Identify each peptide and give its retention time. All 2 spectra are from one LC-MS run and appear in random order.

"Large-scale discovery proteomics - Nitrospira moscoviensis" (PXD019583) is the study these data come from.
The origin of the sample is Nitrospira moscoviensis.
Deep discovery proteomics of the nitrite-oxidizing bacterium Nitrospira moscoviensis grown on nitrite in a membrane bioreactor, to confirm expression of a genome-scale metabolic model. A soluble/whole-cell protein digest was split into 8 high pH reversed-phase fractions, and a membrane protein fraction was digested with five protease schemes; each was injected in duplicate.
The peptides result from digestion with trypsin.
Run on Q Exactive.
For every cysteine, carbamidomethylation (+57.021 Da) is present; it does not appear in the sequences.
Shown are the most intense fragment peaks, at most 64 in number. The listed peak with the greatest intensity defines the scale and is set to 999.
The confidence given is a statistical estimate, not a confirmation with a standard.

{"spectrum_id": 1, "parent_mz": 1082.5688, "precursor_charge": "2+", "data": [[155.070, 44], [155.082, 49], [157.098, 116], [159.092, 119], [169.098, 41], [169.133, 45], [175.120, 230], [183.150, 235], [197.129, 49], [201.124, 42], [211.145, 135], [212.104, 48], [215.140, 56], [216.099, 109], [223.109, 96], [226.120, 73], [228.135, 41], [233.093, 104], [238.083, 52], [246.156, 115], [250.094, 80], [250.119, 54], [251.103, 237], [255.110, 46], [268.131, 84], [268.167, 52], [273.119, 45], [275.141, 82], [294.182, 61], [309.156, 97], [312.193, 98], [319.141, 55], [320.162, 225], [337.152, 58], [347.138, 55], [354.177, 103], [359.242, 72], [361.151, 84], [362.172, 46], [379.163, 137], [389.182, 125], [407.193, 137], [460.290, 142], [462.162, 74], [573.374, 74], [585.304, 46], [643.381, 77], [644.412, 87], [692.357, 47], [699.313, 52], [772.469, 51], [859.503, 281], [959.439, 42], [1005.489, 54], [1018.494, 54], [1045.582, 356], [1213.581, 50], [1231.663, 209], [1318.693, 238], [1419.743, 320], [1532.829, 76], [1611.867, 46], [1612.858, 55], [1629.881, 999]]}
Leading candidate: GVYSQPITSWWSQALTLAR
Conf.: 99%
What each peak is:
y14: 1629.88
y9: 1045.58
y12: 1419.74
y8: 859.50
y11: 1318.69
internal YS: 251.10
internal PI-CO: 183.15
y1: 175.12
b3: 320.16
y10: 1231.66
y4: 460.29
b4: 407.19
internal YSQ: 379.16
internal PI: 211.15
b4-H2O: 389.18
imm(W): 159.09
b2: 157.10
y2: 246.16
internal SQ: 216.10
internal YS-H2O: 233.09
internal PIT: 312.19
internal YS-CO: 223.11
y6: 644.41
internal YSQ-H2O: 361.15
y13: 1532.83
y5: 573.37
internal QP: 226.12
y3: 359.24
internal PIT-H2O: 294.18
internal IT: 215.14
y14-NH3: 1612.86
y7: 772.47
internal IT-H2O: 197.13
internal PITSW: 585.30
y14-H2O: 1611.87
RT: 39.4 min

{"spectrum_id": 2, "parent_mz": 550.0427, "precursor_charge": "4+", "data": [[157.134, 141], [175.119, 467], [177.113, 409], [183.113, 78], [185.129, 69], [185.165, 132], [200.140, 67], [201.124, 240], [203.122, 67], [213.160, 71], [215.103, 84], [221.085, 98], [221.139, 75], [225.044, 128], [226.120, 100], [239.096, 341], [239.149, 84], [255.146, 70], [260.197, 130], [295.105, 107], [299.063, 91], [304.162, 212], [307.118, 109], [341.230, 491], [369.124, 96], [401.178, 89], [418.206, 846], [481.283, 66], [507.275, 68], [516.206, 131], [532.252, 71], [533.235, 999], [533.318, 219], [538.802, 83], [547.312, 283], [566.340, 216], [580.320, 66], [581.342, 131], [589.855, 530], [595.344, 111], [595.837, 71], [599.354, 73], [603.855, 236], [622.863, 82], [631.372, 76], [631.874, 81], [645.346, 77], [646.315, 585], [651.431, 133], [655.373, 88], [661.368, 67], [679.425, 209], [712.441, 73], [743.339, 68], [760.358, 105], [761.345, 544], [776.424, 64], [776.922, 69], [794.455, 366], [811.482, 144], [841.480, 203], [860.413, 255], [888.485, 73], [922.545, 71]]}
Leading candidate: ALRPQIDKGNIMVDLN(deam)NER
Conf.: 95%
What each peak is:
y4: 533.24
y3: 418.21
y5: 646.32
y6: 761.35
b3: 341.23
y1: 175.12
b7: 794.46
b10++: 547.31
y7: 860.41
b11++: 603.86
b5: 566.34
y2: 304.16
b6: 679.43
a2: 157.13
a6: 651.43
y4-NH3: 516.21
b11-NH3++: 595.34
internal PQ: 226.12
y3-NH3: 401.18
internal VD: 215.10
b10-NH3++: 538.80
b8: 922.55
b2: 185.13
b14++ isotope: 776.92
y6-H2O: 743.34
b9-H2O++: 481.28
b14++: 776.42
RT: 23.4 min